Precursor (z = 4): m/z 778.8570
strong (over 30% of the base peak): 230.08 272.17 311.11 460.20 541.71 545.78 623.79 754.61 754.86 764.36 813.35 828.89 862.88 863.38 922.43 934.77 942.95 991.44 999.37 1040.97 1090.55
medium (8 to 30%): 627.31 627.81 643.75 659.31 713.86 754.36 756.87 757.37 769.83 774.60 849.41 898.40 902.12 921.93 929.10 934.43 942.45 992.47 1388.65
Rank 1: none found

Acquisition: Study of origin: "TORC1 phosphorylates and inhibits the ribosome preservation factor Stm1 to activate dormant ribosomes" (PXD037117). Species in the dataset: Saccharomyces cerevisiae and Homo sapiens. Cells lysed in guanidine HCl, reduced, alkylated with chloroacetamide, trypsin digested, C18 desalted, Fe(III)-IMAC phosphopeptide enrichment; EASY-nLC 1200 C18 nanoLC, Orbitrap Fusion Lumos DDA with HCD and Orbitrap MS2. The sample: extract: phosphopeptides (Fe(III)-IMAC enrichment). Instrument | Orbitrap Fusion Lumos.